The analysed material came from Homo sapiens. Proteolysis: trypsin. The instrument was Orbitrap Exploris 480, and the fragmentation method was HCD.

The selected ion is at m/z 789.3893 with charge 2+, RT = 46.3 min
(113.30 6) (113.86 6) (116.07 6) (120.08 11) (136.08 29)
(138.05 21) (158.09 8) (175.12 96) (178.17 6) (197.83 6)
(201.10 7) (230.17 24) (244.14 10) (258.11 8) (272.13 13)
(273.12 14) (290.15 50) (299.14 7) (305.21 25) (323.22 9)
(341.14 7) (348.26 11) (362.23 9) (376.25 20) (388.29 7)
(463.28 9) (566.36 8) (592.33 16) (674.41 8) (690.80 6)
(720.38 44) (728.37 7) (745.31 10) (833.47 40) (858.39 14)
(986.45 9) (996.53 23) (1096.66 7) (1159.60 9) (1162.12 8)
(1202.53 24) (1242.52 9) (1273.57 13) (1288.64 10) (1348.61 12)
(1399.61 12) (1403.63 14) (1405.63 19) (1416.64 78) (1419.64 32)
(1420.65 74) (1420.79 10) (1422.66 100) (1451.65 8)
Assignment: [+304.2071]-ASEQIYYEN[+0.9840]R
Match confidence: very strong, 99%
Runners-up: n/a
PTMs: a TMTpro tag on the N-terminus and deamidation on N9
Chemical formula: C63[13C]7H105N15[15N]2O24
Error: -3.4 ppm
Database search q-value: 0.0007
Source protein: Anthrax toxin receptor 1 (ANTXR1, Q9H6X2)
Protein positions: 127-136
Species: Homo sapiens
Fragment matches: y1 = 175.12; y2 = 290.15; y5 = 745.31; y6 = 858.39; y7 = 986.45; y9 = 1202.53; b1 = 376.25; b2 = 463.28; b3 = 592.33; b4 = 720.38; b5 = 833.47; b6 = 996.53; b7 = 1159.60; b8 = 1288.64; y1-NH3 = 158.09; y2-H2O = 272.13; y2-NH3 = 273.12; a1 = 348.26; int. EQ = 258.11; Imm-Y = 136.08; whole tag = 305.21